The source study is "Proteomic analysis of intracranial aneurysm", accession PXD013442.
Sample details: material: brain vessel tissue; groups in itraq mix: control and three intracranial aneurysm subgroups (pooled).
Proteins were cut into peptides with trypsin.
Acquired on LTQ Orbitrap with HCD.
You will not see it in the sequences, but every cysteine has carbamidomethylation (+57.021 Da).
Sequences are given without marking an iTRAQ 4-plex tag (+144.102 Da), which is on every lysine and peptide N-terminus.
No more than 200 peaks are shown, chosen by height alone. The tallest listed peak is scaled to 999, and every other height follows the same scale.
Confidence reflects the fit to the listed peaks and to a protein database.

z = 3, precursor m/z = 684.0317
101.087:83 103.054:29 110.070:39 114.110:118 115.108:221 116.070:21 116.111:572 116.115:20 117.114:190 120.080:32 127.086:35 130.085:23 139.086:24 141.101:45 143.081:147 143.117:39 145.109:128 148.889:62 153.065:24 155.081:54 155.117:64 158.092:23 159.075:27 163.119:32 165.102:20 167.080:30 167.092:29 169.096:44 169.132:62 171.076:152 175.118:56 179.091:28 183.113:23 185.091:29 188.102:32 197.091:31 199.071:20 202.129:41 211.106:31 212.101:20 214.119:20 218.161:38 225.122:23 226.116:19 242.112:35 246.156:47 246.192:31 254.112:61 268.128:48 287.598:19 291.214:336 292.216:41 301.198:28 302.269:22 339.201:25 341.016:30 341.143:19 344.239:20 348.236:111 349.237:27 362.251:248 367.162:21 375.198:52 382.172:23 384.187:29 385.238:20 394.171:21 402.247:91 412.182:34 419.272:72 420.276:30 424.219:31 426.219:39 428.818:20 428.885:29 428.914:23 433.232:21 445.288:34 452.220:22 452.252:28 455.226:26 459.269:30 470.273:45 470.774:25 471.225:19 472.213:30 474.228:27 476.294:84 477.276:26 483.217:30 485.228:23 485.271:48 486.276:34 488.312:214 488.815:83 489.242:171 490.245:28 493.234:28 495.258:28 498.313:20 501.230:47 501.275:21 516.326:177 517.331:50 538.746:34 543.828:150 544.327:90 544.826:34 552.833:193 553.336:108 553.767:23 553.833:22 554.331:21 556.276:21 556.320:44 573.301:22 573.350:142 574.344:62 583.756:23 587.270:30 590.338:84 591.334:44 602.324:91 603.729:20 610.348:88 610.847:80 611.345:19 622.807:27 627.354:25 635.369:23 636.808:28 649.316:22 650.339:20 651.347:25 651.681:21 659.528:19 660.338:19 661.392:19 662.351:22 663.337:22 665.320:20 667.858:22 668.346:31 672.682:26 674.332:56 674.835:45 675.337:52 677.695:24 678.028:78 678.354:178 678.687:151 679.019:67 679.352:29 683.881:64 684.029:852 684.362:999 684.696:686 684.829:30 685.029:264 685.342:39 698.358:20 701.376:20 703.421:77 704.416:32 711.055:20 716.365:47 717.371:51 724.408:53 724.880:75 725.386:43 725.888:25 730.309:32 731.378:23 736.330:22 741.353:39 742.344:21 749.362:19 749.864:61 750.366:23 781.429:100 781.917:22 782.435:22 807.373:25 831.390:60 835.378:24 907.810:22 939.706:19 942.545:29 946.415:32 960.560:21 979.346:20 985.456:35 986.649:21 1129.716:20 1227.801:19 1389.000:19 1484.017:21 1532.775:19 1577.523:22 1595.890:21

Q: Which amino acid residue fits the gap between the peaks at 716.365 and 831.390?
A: The residue matching the gap of 115.025 is aspartate (D), residue mass 115.027.

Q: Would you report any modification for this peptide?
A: No modification to report.

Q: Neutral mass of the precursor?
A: It is 2049.073 Da, since (m/z − 1.00728) × 3 gives that value.

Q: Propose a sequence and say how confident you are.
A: TENLNDDEKLNNAK (99%)

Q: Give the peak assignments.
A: 684.362 p^3+i; 684.029 p^3; 684.696 p^3+2i; 116.111 tag reporter; 291.214 y1; 685.029 p^3+3i; 362.251 y2; 115.108 tag reporter; 488.312 y6^2; 552.833 y7^2; 117.114 tag reporter; 678.354 p-NH3^3; 489.242 b3; 678.687 p-NH3^3+i; 543.828 y7-H2O^2; 145.109 whole tag; 114.110 tag reporter; 553.336 y7^2+i; 781.429 y11^2; 402.247 int. EK; 602.324 b4; 544.327 y7-H2O^2+i; 610.348 y8^2; 476.294 y3; 590.338 y4; 488.815 y6^2+i; 610.847 y8^2+i; 678.028 p-H2O^3; 703.421 y5; 724.880 y10^2; 679.019 p-NH3^3+2i; 831.390 b6; 674.332 b9^2; 375.198 b2; 675.337 b9^2+2i; 716.365 b5; 246.156 b1; 674.835 b9^2+i; 725.386 y10^2+i; 292.216 y1+i; 218.161 a1; 544.826 y7-H2O^2+2i; 946.415 b7; 472.213 b3-NH3; 459.269 y3-NH3; 679.352 p-NH3^3+3i; 490.245 b3+i; 725.888 y10^2+2i; 553.833 y7^2+2i; 667.858 y9^2; 554.331 y7^2+3i; 698.358 b5-H2O; 344.239 y2-H2O; 665.320 b9-H2O^2; 116.115 tag reporter; 471.225 b3-H2O; 611.345 y8^2+2i